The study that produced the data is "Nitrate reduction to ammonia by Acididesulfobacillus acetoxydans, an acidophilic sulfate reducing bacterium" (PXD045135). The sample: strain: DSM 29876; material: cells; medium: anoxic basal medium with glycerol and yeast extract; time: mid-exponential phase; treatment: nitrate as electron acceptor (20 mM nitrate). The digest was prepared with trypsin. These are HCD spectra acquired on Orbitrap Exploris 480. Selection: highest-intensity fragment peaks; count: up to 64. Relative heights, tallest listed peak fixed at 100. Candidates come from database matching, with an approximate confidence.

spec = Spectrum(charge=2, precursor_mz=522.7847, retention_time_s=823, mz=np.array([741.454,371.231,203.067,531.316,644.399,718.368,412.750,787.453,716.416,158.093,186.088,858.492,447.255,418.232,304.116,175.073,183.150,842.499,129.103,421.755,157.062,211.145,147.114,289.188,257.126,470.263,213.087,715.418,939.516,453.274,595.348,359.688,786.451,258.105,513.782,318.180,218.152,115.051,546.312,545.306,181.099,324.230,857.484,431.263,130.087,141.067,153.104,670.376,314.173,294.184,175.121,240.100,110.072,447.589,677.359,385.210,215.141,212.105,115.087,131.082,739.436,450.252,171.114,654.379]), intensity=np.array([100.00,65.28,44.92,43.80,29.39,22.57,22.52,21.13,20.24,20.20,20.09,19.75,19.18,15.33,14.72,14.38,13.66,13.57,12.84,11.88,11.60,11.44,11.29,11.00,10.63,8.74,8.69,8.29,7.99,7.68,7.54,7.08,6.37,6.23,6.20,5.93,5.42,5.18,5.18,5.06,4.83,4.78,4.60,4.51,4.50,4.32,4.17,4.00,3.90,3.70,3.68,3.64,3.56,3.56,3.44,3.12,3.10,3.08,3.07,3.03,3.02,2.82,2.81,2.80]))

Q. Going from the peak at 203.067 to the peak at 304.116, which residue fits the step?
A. Here the gap is 101.049, a match for threonine (T) with its residue mass of 101.048.

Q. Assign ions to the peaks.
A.
m/z 147.114: y1+ +K
m/z 218.152: y2+ +A
m/z 289.188: y3+ +A
m/z 418.232: y4+ +E
m/z 531.316: y5+ +I
m/z 644.399: y6+ +I
m/z 741.454: y7+ +P
m/z 371.231: y7++
m/z 842.499: y8+ +T
m/z 421.755: y8++
m/z 203.067: b2+ +SD
m/z 304.116: b3+ +T
m/z 129.103: y1-H2O+
m/z 130.087: y1-NH3+
m/z 412.750: y8-H2O++
m/z 939.516: y9-H2O+
m/z 470.263: y9-H2O++
m/z 175.073: a2+
m/z 513.782: precursor-H2O++
m/z 183.150: internal PI-CO
m/z 211.145: internal PI
m/z 314.173: internal IEA
m/z 324.230: internal PII
m/z 385.210: internal IEAA
m/z 453.274: internal PIIE
m/z 595.348: internal PIIEAA

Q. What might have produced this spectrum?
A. SDTPIIEAAK [0.99]
Likely co-fragmented peptide: NAAAGLNLGGGK (2+, m/z 521.79): b2+ 186.088, b3+ 257.126, y4+ 318.180, y5+ 431.263, y6+ 545.306, y8+ 715.418, y9+ 786.451, y10+ 857.484